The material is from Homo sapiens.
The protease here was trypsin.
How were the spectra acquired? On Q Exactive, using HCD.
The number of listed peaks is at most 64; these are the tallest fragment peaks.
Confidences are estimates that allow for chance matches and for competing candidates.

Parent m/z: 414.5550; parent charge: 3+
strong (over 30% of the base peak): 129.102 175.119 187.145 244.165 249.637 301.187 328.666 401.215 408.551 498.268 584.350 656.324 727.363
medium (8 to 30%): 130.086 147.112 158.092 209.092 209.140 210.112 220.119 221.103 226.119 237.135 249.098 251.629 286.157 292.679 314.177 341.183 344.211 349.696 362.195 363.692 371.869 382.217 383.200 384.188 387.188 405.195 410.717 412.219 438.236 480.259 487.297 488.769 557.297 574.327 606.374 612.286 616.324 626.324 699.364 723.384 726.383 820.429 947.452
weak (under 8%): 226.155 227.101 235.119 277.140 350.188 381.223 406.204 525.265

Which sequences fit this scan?
* QHRPPGAPPER [99%]

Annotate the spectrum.
175.119 → y1
401.215 → y3
498.268 → y4
249.637 → y4^2
626.324 → y6
723.384 → y7
362.195 → y7^2
820.429 → y8
410.717 → y8^2
488.769 → y9^2
557.297 → y10^2
371.869 → y10^3
616.324 → b5
158.092 → y1-NH3
383.200 → y3-H2O
384.188 → y3-NH3
480.259 → y4-H2O
249.098 → b2-NH3
405.195 → b3-NH3
251.629 → b4-NH3^2
656.324 → b6-NH3
328.666 → b6-NH3^2
726.383 → b7-H2O
727.363 → b7-NH3
363.692 → b7-H2O^2
412.219 → b8-H2O^2
525.265 → b10-H2O^2
408.551 → parent-H2O^3
209.092 → int PE-H2O
226.119 → int PGA
227.101 → int PE